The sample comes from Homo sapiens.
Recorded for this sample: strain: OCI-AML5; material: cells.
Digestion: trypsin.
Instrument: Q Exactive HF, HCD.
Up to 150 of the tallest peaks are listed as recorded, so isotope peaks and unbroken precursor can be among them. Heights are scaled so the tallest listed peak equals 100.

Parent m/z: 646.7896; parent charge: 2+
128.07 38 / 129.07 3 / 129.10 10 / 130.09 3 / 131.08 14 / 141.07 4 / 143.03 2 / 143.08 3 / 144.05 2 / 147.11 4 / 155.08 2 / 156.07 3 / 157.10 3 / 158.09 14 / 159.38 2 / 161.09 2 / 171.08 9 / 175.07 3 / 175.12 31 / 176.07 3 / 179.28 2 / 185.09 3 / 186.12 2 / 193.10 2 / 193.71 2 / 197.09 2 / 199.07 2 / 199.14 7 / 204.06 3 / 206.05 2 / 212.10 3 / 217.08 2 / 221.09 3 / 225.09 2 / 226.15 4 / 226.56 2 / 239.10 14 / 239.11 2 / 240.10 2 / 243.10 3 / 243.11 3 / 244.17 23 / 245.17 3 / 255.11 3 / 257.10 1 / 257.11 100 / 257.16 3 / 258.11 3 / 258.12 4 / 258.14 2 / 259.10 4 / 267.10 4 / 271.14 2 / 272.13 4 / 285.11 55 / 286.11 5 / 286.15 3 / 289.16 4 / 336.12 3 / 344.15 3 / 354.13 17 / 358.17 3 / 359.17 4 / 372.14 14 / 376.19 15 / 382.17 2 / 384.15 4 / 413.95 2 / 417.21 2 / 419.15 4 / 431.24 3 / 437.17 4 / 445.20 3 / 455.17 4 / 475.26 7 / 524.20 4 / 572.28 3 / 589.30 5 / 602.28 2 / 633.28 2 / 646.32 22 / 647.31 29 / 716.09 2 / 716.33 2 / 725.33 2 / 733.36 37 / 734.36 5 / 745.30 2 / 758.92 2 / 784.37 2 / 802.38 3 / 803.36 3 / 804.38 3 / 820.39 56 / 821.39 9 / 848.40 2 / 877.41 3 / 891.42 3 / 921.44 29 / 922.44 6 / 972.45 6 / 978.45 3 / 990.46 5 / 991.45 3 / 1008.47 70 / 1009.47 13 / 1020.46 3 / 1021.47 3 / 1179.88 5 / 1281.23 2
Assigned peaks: 128.07 [a1], 156.07 [b1], 158.09 [y1-NH3], 175.07 [internal SS], 175.12 [y1], 199.07 [internal ES-H2O], 217.08 [internal ES], 257.11 [a2], 258.12 [a2+i], 259.10 [internal SGN], 267.10 [b2-H2O], 271.14 [internal GNV], 272.13 [y2-NH3], 285.11 [b2], 286.11 [b2+i], 289.16 [y2], 344.15 [a3], 354.13 [b3-H2O], 358.17 [internal SGNV], 359.17 [y3-NH3], 372.14 [b3], 376.19 [y3], 455.17 [b4-H2O], 475.26 [y4], 572.28 [y5-NH3], 589.30 [y5], 716.33 [y7-NH3], 733.36 [y7], 734.36 [y7+i], 802.38 [y8-H2O], 803.36 [y8-NH3], 820.39 [y8], 821.39 [y8+i], 921.44 [y9], 922.44 [y9+i], 990.46 [y10-H2O], 991.45 [y10-NH3], 1008.47 [y10], 1009.47 [y10+i]
Potential peptides:
1) [Delta:H(2)C(2)]-EESTSSGNVSNR, good, 90%
Calculated mass: 1291.5640 Da | Error: +0.5 ppm | Explained intensity: 66% | Backbone bonds with an ion: 10 of 11 | From protein: Transcription elongation factor A protein 1 (TCEA1, P23193) | Precursor neutral mass: 1291.565 Da